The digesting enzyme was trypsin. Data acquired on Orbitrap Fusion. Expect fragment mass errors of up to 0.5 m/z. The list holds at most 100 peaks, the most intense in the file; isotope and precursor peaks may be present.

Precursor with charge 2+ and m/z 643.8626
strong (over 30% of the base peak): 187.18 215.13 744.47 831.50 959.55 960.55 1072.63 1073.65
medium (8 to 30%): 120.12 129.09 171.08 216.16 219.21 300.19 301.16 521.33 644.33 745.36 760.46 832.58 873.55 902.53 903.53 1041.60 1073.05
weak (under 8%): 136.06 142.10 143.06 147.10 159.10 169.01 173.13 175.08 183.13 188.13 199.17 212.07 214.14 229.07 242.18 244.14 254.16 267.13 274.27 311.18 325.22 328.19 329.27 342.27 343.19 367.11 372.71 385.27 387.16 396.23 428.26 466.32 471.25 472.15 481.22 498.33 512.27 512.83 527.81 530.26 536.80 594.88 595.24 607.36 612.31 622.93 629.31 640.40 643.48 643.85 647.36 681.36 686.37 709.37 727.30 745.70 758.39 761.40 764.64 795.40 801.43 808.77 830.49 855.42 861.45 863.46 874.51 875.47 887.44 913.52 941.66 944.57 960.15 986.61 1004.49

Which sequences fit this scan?
TIIGASPEMLVR
How sure: 0.99

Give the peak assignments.
175.08 is y1+, 187.18 is a2+, 215.13 is b2+, 274.27 is y2+, 300.19 is a3+, 328.19 is b3+, 385.27 is b4+, 640.40 is b7+, 647.36 is y5+, 744.47 is y6+, 745.36 is y6+ iso1, 831.50 is y7+, 832.58 is y7+ iso1, 902.53 is y8+, 903.53 is y8+ iso1, 959.55 is y9+, 1072.63 is y10+

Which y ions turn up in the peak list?
y1, y2, y5, y6, y7, y8, y9 and y10.

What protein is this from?
anthranilate synthase (Nmar_0911, A9A296), residues 244 to 255.